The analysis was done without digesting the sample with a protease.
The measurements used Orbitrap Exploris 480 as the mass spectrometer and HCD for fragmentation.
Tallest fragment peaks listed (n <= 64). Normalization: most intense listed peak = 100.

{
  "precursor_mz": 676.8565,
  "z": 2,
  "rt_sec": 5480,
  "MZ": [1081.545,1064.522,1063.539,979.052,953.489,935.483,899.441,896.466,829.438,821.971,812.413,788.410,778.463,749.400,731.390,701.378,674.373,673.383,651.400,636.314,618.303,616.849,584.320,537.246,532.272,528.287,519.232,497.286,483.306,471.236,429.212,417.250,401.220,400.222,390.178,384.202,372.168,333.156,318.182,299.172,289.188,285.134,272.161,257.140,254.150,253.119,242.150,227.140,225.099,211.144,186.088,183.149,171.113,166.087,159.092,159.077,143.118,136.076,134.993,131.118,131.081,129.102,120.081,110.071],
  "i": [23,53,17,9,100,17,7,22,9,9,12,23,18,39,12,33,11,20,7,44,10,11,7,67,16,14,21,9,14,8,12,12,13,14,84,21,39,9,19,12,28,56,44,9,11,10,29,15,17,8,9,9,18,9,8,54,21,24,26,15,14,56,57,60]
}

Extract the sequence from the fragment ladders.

With a charge of 2+, the precursor at m/z 676.8565 amounts to 1351.698 Da as a neutral molecule.

y ladder from the C-terminus, baseline water + proton = 19.018:
y1 166.087: +147.069 = F
y2 253.119: +87.032 = S
y3 390.178: +137.059 = H
y4 537.246: +147.068 = F
y5 636.314: +99.068 = V
y6 749.400: +113.086 = L/I
y7 896.466: +147.066 = F
y8 953.489: +57.023 = G
y9 1081.545: +128.056 = Q
Last y -> MH+ (whole peptide): 271.16 = a gap of unknown composition

b series (read from the N-terminus; start 1.007, a proton):
b2 159.077: +158.070 = a gap that fits A + S, or G + T (order open)
b3 272.161: +113.084 = L/I
b4 400.222: +128.061 = Q

Reading, N- to C-terminus: [158.070]LQGFLVFHSF (unresolved stretches are given as masses). I and L are not distinguished.

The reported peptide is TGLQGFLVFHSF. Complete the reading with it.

Gap 158.070 -> TG (158.069)
Whole peptide: calculated 1351.692 Da, measured 1351.698.

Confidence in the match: almost certain, 99%
Identified fragments: 110.07 (H immonium), 120.08 (F immonium), 131.08 (a2), 143.12 (internal-GL-CO), 159.08 (b2), 166.09 (y1), 171.11 (internal-GL), 186.09 (internal-QG), 225.10 (internal-HS), 242.15 (internal-LQ), 253.12 (y2), 254.15 (b3-H2O), 257.14 (internal-FH-CO), 272.16 (b3), 285.13 (internal-FH), 299.17 (internal-GLQ), 318.18 (internal-GFL), 333.16 (internal-QGF), 372.17 (y3-H2O), 384.20 (internal-VFH), 390.18 (y3), 400.22 (b4), 417.25 (internal-GFLV), 471.24 (internal-VFHS), 497.29 (internal-LVFH), 519.23 (y4-H2O), 532.27 (y9-H2O^2), 537.25 (y4), 618.30 (y5-H2O), 636.31 (y5), 731.39 (y6-H2O), 749.40 (y6), 896.47 (y7), 935.48 (y8-H2O), 953.49 (y8), 1063.54 (y9-H2O), 1064.52 (y9-NH3), 1081.55 (y9)